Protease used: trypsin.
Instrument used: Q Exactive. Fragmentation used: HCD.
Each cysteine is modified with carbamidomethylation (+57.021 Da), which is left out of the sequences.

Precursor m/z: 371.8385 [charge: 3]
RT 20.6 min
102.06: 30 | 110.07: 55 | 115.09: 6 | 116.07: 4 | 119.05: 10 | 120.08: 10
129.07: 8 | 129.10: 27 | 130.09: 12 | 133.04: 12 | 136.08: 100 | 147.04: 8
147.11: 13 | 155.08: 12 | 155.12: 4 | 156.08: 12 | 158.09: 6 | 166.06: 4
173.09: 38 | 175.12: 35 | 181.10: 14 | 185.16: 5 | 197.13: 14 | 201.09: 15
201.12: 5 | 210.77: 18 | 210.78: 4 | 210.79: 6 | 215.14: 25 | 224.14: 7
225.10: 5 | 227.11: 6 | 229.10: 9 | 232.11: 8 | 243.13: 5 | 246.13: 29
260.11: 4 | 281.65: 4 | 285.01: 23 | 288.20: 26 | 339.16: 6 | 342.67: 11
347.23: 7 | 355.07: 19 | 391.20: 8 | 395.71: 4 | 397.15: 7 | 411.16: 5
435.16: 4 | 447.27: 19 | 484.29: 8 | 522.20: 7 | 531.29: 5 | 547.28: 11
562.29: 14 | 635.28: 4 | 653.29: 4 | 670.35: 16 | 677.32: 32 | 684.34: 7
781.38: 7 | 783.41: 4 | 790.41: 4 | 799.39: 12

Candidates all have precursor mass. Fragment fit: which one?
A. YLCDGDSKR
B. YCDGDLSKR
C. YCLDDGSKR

Result: C, YCLDDGSKR. Matched b and y ions stand at 5 for A, 3 for B and 9 for C.

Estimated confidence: 99%
Labelled peaks:
136.08: imm. Y
175.12: y_1
677.32: y_6
447.27: y_4
562.29: y_5
133.04: imm. C(cam)
224.14: y_4++
158.09: y_1-NH3
339.16: y_6++
790.41: y_7
281.65: y_5++
395.71: y_7++